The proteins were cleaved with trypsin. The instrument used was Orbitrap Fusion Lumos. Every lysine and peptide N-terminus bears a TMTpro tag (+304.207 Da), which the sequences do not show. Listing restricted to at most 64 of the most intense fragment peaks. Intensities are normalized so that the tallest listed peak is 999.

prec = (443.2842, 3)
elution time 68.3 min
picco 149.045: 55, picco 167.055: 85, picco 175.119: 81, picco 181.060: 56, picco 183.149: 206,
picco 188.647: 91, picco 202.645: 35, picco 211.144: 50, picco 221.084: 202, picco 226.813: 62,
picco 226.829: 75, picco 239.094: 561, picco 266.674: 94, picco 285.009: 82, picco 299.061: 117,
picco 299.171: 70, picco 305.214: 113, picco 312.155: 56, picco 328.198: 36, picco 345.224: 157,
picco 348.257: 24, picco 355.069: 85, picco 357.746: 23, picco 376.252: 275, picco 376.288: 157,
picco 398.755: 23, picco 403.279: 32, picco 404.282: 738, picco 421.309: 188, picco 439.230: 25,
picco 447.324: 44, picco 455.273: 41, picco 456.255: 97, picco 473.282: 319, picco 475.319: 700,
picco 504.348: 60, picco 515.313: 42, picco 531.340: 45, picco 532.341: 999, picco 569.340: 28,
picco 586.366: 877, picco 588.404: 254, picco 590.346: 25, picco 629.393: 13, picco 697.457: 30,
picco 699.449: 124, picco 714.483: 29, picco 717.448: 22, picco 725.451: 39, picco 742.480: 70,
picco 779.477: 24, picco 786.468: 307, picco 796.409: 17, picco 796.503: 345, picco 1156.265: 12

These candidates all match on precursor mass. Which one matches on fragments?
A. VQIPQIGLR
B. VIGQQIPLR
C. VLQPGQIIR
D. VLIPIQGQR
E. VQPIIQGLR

It's E: VQPIIQGLR. Matched b and y ions per candidate: 8 for A, 2 for B, 4 for C, 2 for D and 11 for E.

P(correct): 0.99
Matched peaks:
m/z 175.119: y1
m/z 183.149: internal-PI-CO
m/z 211.144: internal-PI
m/z 299.171: internal-IQG
m/z 305.214: whole tag
m/z 328.198: y3-NH3
m/z 345.224: y3
m/z 376.288: a1
m/z 398.755: y7 2+
m/z 404.282: b1
m/z 455.273: y4-H2O
m/z 456.255: y4-NH3
m/z 473.282: y4
m/z 504.348: a2
m/z 515.313: b2-NH3
m/z 532.341: b2
m/z 569.340: y5-NH3
m/z 586.366: y5
m/z 629.393: b3
m/z 699.449: y6
m/z 714.483: a4
m/z 725.451: b4-NH3
m/z 742.480: b4
m/z 779.477: y7-NH3
m/z 796.503: y7